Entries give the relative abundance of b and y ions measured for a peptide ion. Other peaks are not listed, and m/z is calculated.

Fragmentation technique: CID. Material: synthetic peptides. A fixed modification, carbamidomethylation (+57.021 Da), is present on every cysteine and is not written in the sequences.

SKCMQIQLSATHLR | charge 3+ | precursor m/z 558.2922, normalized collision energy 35
```
m_z:175.119 | rel:22 | ann:y1
m_z:213.135 | rel:10 | ann:y3++
m_z:216.134 | rel:93 | ann:b2
m_z:254.106 | rel:12 | ann:b4++
m_z:263.658 | rel:29 | ann:y4++
m_z:288.203 | rel:42 | ann:y2
m_z:299.177 | rel:38 | ann:y5++
m_z:318.136 | rel:15 | ann:b5++
m_z:342.693 | rel:61 | ann:y6++
m_z:374.678 | rel:40 | ann:b6++
m_z:376.165 | rel:62 | ann:b3
m_z:399.235 | rel:123 | ann:y7++
m_z:425.262 | rel:117 | ann:y3
m_z:438.707 | rel:81 | ann:b7++
m_z:495.249 | rel:89 | ann:b8++
m_z:507.205 | rel:42 | ann:b4
m_z:519.806 | rel:122 | ann:y9++
m_z:526.310 | rel:249 | ann:y4
m_z:538.765 | rel:49 | ann:b9++
m_z:574.284 | rel:33 | ann:b10++
m_z:583.836 | rel:37 | ann:y10++
m_z:597.347 | rel:223 | ann:y5
m_z:624.807 | rel:16 | ann:b11++
m_z:635.264 | rel:95 | ann:b5
m_z:649.356 | rel:197 | ann:y11++
m_z:684.379 | rel:560 | ann:y6
m_z:693.337 | rel:47 | ann:b12++
m_z:729.371 | rel:999 | ann:y12++
m_z:748.348 | rel:104 | ann:b6
m_z:749.879 | rel:93 | ann:b13++
m_z:793.419 | rel:7 | ann:y13++
m_z:797.463 | rel:328 | ann:y7
m_z:876.407 | rel:107 | ann:b7
m_z:925.521 | rel:74 | ann:y8
m_z:989.491 | rel:39 | ann:b8
m_z:1038.605 | rel:18 | ann:y9
m_z:1076.523 | rel:7 | ann:b9
m_z:1147.560 | rel:7 | ann:b10
m_z:1166.664 | rel:6 | ann:y10
m_z:1248.608 | rel:4 | ann:b11
```

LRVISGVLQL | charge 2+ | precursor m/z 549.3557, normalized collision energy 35
```
m_z:260.160 | rel:93 | ann:y2
m_z:270.192 | rel:26 | ann:b2
m_z:285.192 | rel:1 | ann:b5++
m_z:313.703 | rel:1 | ann:b6++
m_z:363.237 | rel:37 | ann:b7++
m_z:369.261 | rel:17 | ann:b3
m_z:373.245 | rel:158 | ann:y3
m_z:419.779 | rel:213 | ann:b8++
m_z:472.313 | rel:13 | ann:y4
m_z:482.345 | rel:135 | ann:b4
m_z:483.808 | rel:999 | ann:b9++
m_z:492.814 | rel:15 | ann:y9++
m_z:529.334 | rel:31 | ann:y5
m_z:569.377 | rel:58 | ann:b5
m_z:616.366 | rel:75 | ann:y6
m_z:626.398 | rel:26 | ann:b6
m_z:725.467 | rel:514 | ann:b7
m_z:729.451 | rel:13 | ann:y7
m_z:828.519 | rel:47 | ann:y8
m_z:838.551 | rel:362 | ann:b8
m_z:966.609 | rel:62 | ann:b9
m_z:984.620 | rel:2 | ann:y9
```

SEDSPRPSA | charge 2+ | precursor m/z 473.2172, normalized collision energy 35
```
m_z:177.087 | rel:5 | ann:y2
m_z:217.082 | rel:462 | ann:b2
m_z:264.150 | rel:8 | ann:y5++
m_z:274.140 | rel:144 | ann:y3
m_z:307.666 | rel:1 | ann:y6++
m_z:332.109 | rel:192 | ann:b3
m_z:336.651 | rel:1 | ann:b6++
m_z:365.180 | rel:7 | ann:y7++
m_z:385.177 | rel:11 | ann:b7++
m_z:419.141 | rel:333 | ann:b4
m_z:428.693 | rel:100 | ann:b8++
m_z:430.241 | rel:47 | ann:y4
m_z:516.194 | rel:11 | ann:b5
m_z:527.294 | rel:550 | ann:y5
m_z:614.326 | rel:286 | ann:y6
m_z:672.295 | rel:176 | ann:b6
m_z:729.353 | rel:999 | ann:y7
m_z:769.348 | rel:2 | ann:b7
m_z:856.380 | rel:7 | ann:b8
m_z:858.395 | rel:2 | ann:y8
```

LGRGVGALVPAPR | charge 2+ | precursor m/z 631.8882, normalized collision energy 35
```
m_z:272.172 | rel:127 | ann:y2
m_z:306.185 | rel:4 | ann:b7++
m_z:327.214 | rel:291 | ann:b3
m_z:343.209 | rel:31 | ann:y3
m_z:362.229 | rel:14 | ann:y7++
m_z:384.235 | rel:48 | ann:b4
m_z:412.261 | rel:26 | ann:b9++
m_z:440.262 | rel:798 | ann:y4
m_z:440.274 | rel:798 | ann:y9++
m_z:460.787 | rel:36 | ann:b10++
m_z:483.304 | rel:40 | ann:b5
m_z:496.306 | rel:25 | ann:b11++
m_z:539.330 | rel:360 | ann:y5
m_z:540.325 | rel:135 | ann:b6
m_z:546.835 | rel:191 | ann:y11++
m_z:575.346 | rel:156 | ann:y12++
m_z:611.362 | rel:135 | ann:b7
m_z:652.414 | rel:216 | ann:y6
m_z:723.451 | rel:174 | ann:y7
m_z:724.446 | rel:292 | ann:b8
m_z:780.473 | rel:753 | ann:y8
m_z:823.515 | rel:999 | ann:b9
m_z:879.541 | rel:166 | ann:y9
m_z:920.568 | rel:30 | ann:b10
m_z:936.562 | rel:846 | ann:y10
m_z:991.605 | rel:509 | ann:b11
m_z:1088.657 | rel:162 | ann:b12
m_z:1092.664 | rel:1 | ann:y11
m_z:1149.685 | rel:1 | ann:y12
```

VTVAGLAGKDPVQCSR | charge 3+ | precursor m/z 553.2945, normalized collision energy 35
```
m_z:175.119 | rel:11 | ann:y1
m_z:201.123 | rel:74 | ann:b2
m_z:262.151 | rel:13 | ann:y2
m_z:275.624 | rel:28 | ann:y4++
m_z:300.192 | rel:38 | ann:b3
m_z:325.158 | rel:10 | ann:y5++
m_z:371.229 | rel:130 | ann:b4
m_z:373.684 | rel:96 | ann:y6++
m_z:399.248 | rel:9 | ann:b9++
m_z:422.182 | rel:72 | ann:y3
m_z:428.250 | rel:39 | ann:b5
m_z:431.198 | rel:21 | ann:y7++
m_z:456.761 | rel:37 | ann:b10++
m_z:495.245 | rel:125 | ann:y8++
m_z:505.287 | rel:144 | ann:b11++
m_z:523.756 | rel:966 | ann:y9++
m_z:541.334 | rel:292 | ann:b6
m_z:550.240 | rel:16 | ann:y4
m_z:559.275 | rel:60 | ann:y10++
m_z:612.372 | rel:226 | ann:b7
m_z:615.817 | rel:235 | ann:y11++
m_z:618.851 | rel:47 | ann:b13++
m_z:644.327 | rel:999 | ann:y12++
m_z:649.309 | rel:20 | ann:y5
m_z:669.393 | rel:20 | ann:b8
m_z:679.846 | rel:640 | ann:y13++
m_z:698.866 | rel:17 | ann:b14++
m_z:729.380 | rel:826 | ann:y14++
m_z:746.361 | rel:138 | ann:y6
m_z:779.904 | rel:57 | ann:y15++
m_z:797.488 | rel:13 | ann:b9
m_z:861.388 | rel:41 | ann:y7
m_z:912.515 | rel:79 | ann:b10
m_z:989.483 | rel:2 | ann:y8
m_z:1009.568 | rel:26 | ann:b11
m_z:1046.505 | rel:1 | ann:y9
m_z:1108.636 | rel:14 | ann:b12
m_z:1117.542 | rel:1 | ann:y10
```

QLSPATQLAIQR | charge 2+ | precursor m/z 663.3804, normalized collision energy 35
```
m_z:242.150 | rel:244 | ann:b2
m_z:303.178 | rel:287 | ann:y2
m_z:329.182 | rel:184 | ann:b3
m_z:415.248 | rel:13 | ann:y7++
m_z:416.262 | rel:426 | ann:y3
m_z:426.235 | rel:5 | ann:b4
m_z:450.767 | rel:5 | ann:y8++
m_z:487.299 | rel:468 | ann:y4
m_z:497.272 | rel:26 | ann:b5
m_z:499.293 | rel:999 | ann:y9++
m_z:542.809 | rel:344 | ann:y10++
m_z:598.320 | rel:69 | ann:b6
m_z:599.351 | rel:360 | ann:y11++
m_z:600.383 | rel:372 | ann:y5
m_z:726.378 | rel:41 | ann:b7
m_z:728.441 | rel:304 | ann:y6
m_z:829.489 | rel:321 | ann:y7
m_z:839.462 | rel:57 | ann:b8
m_z:900.526 | rel:57 | ann:y8
m_z:910.499 | rel:74 | ann:b9
m_z:997.579 | rel:985 | ann:y9
m_z:1023.583 | rel:69 | ann:b10
m_z:1084.611 | rel:577 | ann:y10
m_z:1151.642 | rel:41 | ann:b11
m_z:1197.695 | rel:6 | ann:y11
```

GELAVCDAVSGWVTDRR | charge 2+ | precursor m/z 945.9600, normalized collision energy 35
```
m_z:300.155 | rel:38 | ann:b3
m_z:331.220 | rel:363 | ann:y2
m_z:371.193 | rel:63 | ann:b4
m_z:446.247 | rel:44 | ann:y3
m_z:470.261 | rel:62 | ann:b5
m_z:488.752 | rel:18 | ann:y8++
m_z:538.286 | rel:13 | ann:y9++
m_z:547.295 | rel:22 | ann:y4
m_z:573.804 | rel:999 | ann:y10++
m_z:630.292 | rel:50 | ann:b6
m_z:631.318 | rel:62 | ann:y11++
m_z:646.363 | rel:42 | ann:y5
m_z:711.333 | rel:56 | ann:y12++
m_z:745.319 | rel:91 | ann:b7
m_z:760.867 | rel:50 | ann:y13++
m_z:796.386 | rel:99 | ann:y14++
m_z:816.356 | rel:101 | ann:b8
m_z:832.442 | rel:57 | ann:y6
m_z:852.928 | rel:930 | ann:y15++
m_z:858.904 | rel:26 | ann:b16++
m_z:889.464 | rel:72 | ann:y7
m_z:915.424 | rel:183 | ann:b9
m_z:917.449 | rel:85 | ann:y16++
m_z:976.496 | rel:32 | ann:y8
m_z:1002.456 | rel:45 | ann:b10
m_z:1059.478 | rel:72 | ann:b11
m_z:1075.564 | rel:22 | ann:y9
m_z:1146.601 | rel:346 | ann:y10
m_z:1245.557 | rel:88 | ann:b12
m_z:1261.628 | rel:17 | ann:y11
m_z:1344.625 | rel:61 | ann:b13
m_z:1421.659 | rel:23 | ann:y12
m_z:1445.673 | rel:13 | ann:b14
m_z:1520.727 | rel:3 | ann:y13
m_z:1560.700 | rel:197 | ann:b15
m_z:1591.765 | rel:4 | ann:y14
m_z:1716.801 | rel:67 | ann:b16
```

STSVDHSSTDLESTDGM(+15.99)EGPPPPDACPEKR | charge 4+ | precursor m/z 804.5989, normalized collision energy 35
```
m_z:254.131 | rel:1 | ann:y6+++
m_z:265.158 | rel:1 | ann:y4++
m_z:276.119 | rel:2 | ann:b3
m_z:292.473 | rel:1 | ann:y7+++
m_z:303.214 | rel:42 | ann:y2
m_z:314.140 | rel:7 | ann:b6++
m_z:345.174 | rel:5 | ann:y5++
m_z:357.175 | rel:8 | ann:y9+++
m_z:357.656 | rel:8 | ann:b7++
m_z:375.187 | rel:13 | ann:b4
m_z:380.692 | rel:31 | ann:y6++
m_z:389.526 | rel:6 | ann:y10+++
m_z:401.172 | rel:7 | ann:b8++
m_z:421.877 | rel:20 | ann:y11+++
m_z:432.257 | rel:6 | ann:y3
m_z:438.206 | rel:1 | ann:y7++
m_z:451.696 | rel:2 | ann:b9++
m_z:483.898 | rel:1 | ann:y13+++
m_z:486.732 | rel:20 | ann:y8++
m_z:490.214 | rel:11 | ann:b5
m_z:509.210 | rel:45 | ann:b10++
m_z:529.309 | rel:23 | ann:y4
m_z:532.910 | rel:56 | ann:y14+++
m_z:535.258 | rel:119 | ann:y9++
m_z:551.917 | rel:103 | ann:y15+++
m_z:565.752 | rel:50 | ann:b11++
m_z:583.785 | rel:68 | ann:y10++
m_z:627.273 | rel:17 | ann:b6
m_z:630.273 | rel:141 | ann:b12++
m_z:632.311 | rel:933 | ann:y11++
m_z:652.952 | rel:194 | ann:y18+++
m_z:660.822 | rel:999 | ann:y12++
m_z:673.789 | rel:47 | ann:b13++
m_z:689.340 | rel:25 | ann:y5
m_z:695.967 | rel:74 | ann:y19+++
m_z:714.305 | rel:21 | ann:b7
m_z:724.313 | rel:32 | ann:b14++
m_z:725.343 | rel:433 | ann:y13++
m_z:733.661 | rel:77 | ann:y20+++
m_z:760.377 | rel:94 | ann:y6
m_z:781.826 | rel:201 | ann:b15++
m_z:810.337 | rel:6 | ann:b16++
m_z:827.372 | rel:501 | ann:y15++
m_z:863.708 | rel:6 | ann:y24+++
m_z:875.404 | rel:86 | ann:y7
m_z:883.855 | rel:145 | ann:b17++
m_z:884.885 | rel:468 | ann:y16++
m_z:902.385 | rel:18 | ann:b9
m_z:909.394 | rel:31 | ann:y25+++
m_z:935.409 | rel:242 | ann:y17++
m_z:948.376 | rel:407 | ann:b18++
m_z:972.457 | rel:29 | ann:y8
m_z:976.887 | rel:324 | ann:b19++
m_z:978.925 | rel:487 | ann:y18++
m_z:980.759 | rel:43 | ann:y27+++
m_z:1009.770 | rel:150 | ann:y28+++
m_z:1014.426 | rel:1 | ann:b29+++
m_z:1017.412 | rel:128 | ann:b10
m_z:1043.446 | rel:204 | ann:y19++
m_z:1043.452 | rel:204 | ann:y29+++
m_z:1069.510 | rel:39 | ann:y9
m_z:1073.939 | rel:23 | ann:b21++
m_z:1099.988 | rel:32 | ann:y20++
m_z:1122.466 | rel:19 | ann:b22++
m_z:1130.496 | rel:118 | ann:b11
m_z:1157.502 | rel:16 | ann:y21++
m_z:1166.562 | rel:14 | ann:y10
m_z:1208.026 | rel:2 | ann:y22++
m_z:1228.506 | rel:8 | ann:b24++
m_z:1251.542 | rel:4 | ann:y23++
m_z:1259.539 | rel:218 | ann:b12
m_z:1263.615 | rel:10 | ann:y11
m_z:1320.636 | rel:1 | ann:y12
m_z:1344.040 | rel:23 | ann:b26++
m_z:1346.571 | rel:26 | ann:b13
m_z:1363.587 | rel:2 | ann:y25++
m_z:1392.566 | rel:3 | ann:b27++
m_z:1447.618 | rel:14 | ann:b14
m_z:1449.679 | rel:7 | ann:y13
m_z:1457.087 | rel:3 | ann:b28++
m_z:1562.645 | rel:24 | ann:b15
m_z:1564.675 | rel:4 | ann:y29++
m_z:1619.667 | rel:13 | ann:b16
m_z:1653.736 | rel:1 | ann:y15
m_z:1952.766 | rel:1 | ann:b19
```

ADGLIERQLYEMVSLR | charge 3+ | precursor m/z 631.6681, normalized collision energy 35
```
m_z:187.071 | rel:17 | ann:b2
m_z:244.093 | rel:59 | ann:b3
m_z:288.203 | rel:122 | ann:y2
m_z:303.176 | rel:49 | ann:y5++
m_z:357.177 | rel:108 | ann:b4
m_z:367.697 | rel:58 | ann:y6++
m_z:375.235 | rel:450 | ann:y3
m_z:378.206 | rel:12 | ann:b7++
m_z:442.235 | rel:125 | ann:b8++
m_z:449.229 | rel:136 | ann:y7++
m_z:470.261 | rel:103 | ann:b5
m_z:474.303 | rel:587 | ann:y4
m_z:498.777 | rel:335 | ann:b9++
m_z:505.771 | rel:44 | ann:y8++
m_z:569.800 | rel:129 | ann:y9++
m_z:580.309 | rel:590 | ann:b10++
m_z:599.304 | rel:109 | ann:b6
m_z:605.344 | rel:678 | ann:y5
m_z:644.830 | rel:464 | ann:b11++
m_z:647.850 | rel:143 | ann:y10++
m_z:710.350 | rel:526 | ann:b12++
m_z:712.372 | rel:797 | ann:y11++
m_z:734.387 | rel:736 | ann:y6
m_z:755.405 | rel:82 | ann:b7
m_z:759.885 | rel:295 | ann:b13++
m_z:768.914 | rel:999 | ann:y12++
m_z:803.401 | rel:205 | ann:b14++
m_z:825.456 | rel:149 | ann:y13++
m_z:859.943 | rel:54 | ann:b15++
m_z:883.463 | rel:136 | ann:b8
m_z:897.450 | rel:442 | ann:y7
m_z:911.480 | rel:66 | ann:y15++
m_z:996.547 | rel:194 | ann:b9
m_z:1010.534 | rel:32 | ann:y8
m_z:1159.611 | rel:50 | ann:b10
m_z:1288.653 | rel:39 | ann:b11
m_z:1419.694 | rel:7 | ann:b12
```

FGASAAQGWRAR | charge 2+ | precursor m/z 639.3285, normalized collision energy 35
```
m_z:205.097 | rel:524 | ann:b2
m_z:246.156 | rel:463 | ann:y2
m_z:276.134 | rel:213 | ann:b3
m_z:363.166 | rel:111 | ann:b4
m_z:387.212 | rel:873 | ann:y6++
m_z:402.257 | rel:68 | ann:y3
m_z:422.730 | rel:207 | ann:y7++
m_z:434.203 | rel:313 | ann:b5
m_z:458.249 | rel:286 | ann:y8++
m_z:501.765 | rel:356 | ann:y9++
m_z:505.241 | rel:303 | ann:b6
m_z:516.754 | rel:153 | ann:b10++
m_z:537.284 | rel:428 | ann:y10++
m_z:552.273 | rel:273 | ann:b11++
m_z:565.794 | rel:999 | ann:y11++
m_z:588.336 | rel:376 | ann:y4
m_z:633.299 | rel:244 | ann:b7
m_z:645.358 | rel:372 | ann:y5
m_z:690.321 | rel:55 | ann:b8
m_z:773.417 | rel:480 | ann:y6
m_z:844.454 | rel:453 | ann:y7
m_z:915.491 | rel:219 | ann:y8
m_z:1002.523 | rel:161 | ann:y9
m_z:1032.501 | rel:665 | ann:b10
m_z:1073.560 | rel:21 | ann:y10
m_z:1103.538 | rel:904 | ann:b11
m_z:1130.581 | rel:311 | ann:y11
```

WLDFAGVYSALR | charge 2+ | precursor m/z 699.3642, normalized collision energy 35
```
m_z:288.203 | rel:45 | ann:y2
m_z:300.171 | rel:137 | ann:b2
m_z:359.240 | rel:96 | ann:y3
m_z:383.216 | rel:2 | ann:y7++
m_z:415.198 | rel:174 | ann:b3
m_z:446.272 | rel:207 | ann:y4
m_z:492.269 | rel:25 | ann:y9++
m_z:562.266 | rel:124 | ann:b4
m_z:606.325 | rel:49 | ann:y11++
m_z:609.336 | rel:630 | ann:y5
m_z:633.303 | rel:434 | ann:b5
m_z:690.325 | rel:367 | ann:b6
m_z:708.404 | rel:127 | ann:y6
m_z:765.425 | rel:995 | ann:y7
m_z:789.393 | rel:301 | ann:b7
m_z:836.462 | rel:534 | ann:y8
m_z:952.456 | rel:154 | ann:b8
m_z:983.531 | rel:279 | ann:y9
m_z:1039.488 | rel:70 | ann:b9
m_z:1098.558 | rel:999 | ann:y10
m_z:1110.526 | rel:35 | ann:b10
m_z:1211.642 | rel:54 | ann:y11
m_z:1223.609 | rel:59 | ann:b11
```

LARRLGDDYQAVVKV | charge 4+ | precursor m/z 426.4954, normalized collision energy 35
```
m_z:166.448 | rel:1 | ann:b4+++
m_z:171.118 | rel:10 | ann:b3++
m_z:173.128 | rel:3 | ann:y3++
m_z:185.128 | rel:6 | ann:b2
m_z:204.143 | rel:1 | ann:b5+++
m_z:222.663 | rel:73 | ann:y4++
m_z:223.150 | rel:73 | ann:b6+++
m_z:246.181 | rel:31 | ann:y2
m_z:249.169 | rel:2 | ann:b4++
m_z:258.181 | rel:50 | ann:y5++
m_z:299.835 | rel:2 | ann:b8+++
m_z:322.211 | rel:38 | ann:y6++
m_z:341.230 | rel:8 | ann:b3
m_z:345.250 | rel:363 | ann:y3
m_z:354.189 | rel:27 | ann:b9+++
m_z:391.735 | rel:35 | ann:b7++
m_z:396.876 | rel:999 | ann:b10+++
m_z:403.742 | rel:53 | ann:y7++
m_z:420.555 | rel:18 | ann:b11+++
m_z:444.318 | rel:351 | ann:y4
m_z:449.249 | rel:106 | ann:b8++
m_z:453.577 | rel:226 | ann:b12+++
m_z:461.256 | rel:3 | ann:y8++
m_z:486.600 | rel:18 | ann:b13+++
m_z:497.331 | rel:2 | ann:b4
m_z:515.355 | rel:456 | ann:y5
m_z:518.769 | rel:1 | ann:y9++
m_z:529.298 | rel:96 | ann:b14+++
m_z:530.630 | rel:335 | ann:y14+++
m_z:530.780 | rel:335 | ann:b9++
m_z:547.280 | rel:6 | ann:y10++
m_z:594.810 | rel:593 | ann:b10++
m_z:603.822 | rel:2 | ann:y11++
m_z:610.415 | rel:3 | ann:b5
m_z:630.328 | rel:450 | ann:b11++
m_z:643.414 | rel:8 | ann:y6
m_z:667.436 | rel:1 | ann:b6
m_z:679.862 | rel:26 | ann:b12++
m_z:681.872 | rel:1 | ann:y12++
m_z:729.397 | rel:83 | ann:b13++
m_z:782.463 | rel:1 | ann:b7
m_z:793.444 | rel:1 | ann:b14++
m_z:795.442 | rel:1 | ann:y14++
m_z:806.477 | rel:7 | ann:y7
m_z:897.490 | rel:1 | ann:b8
```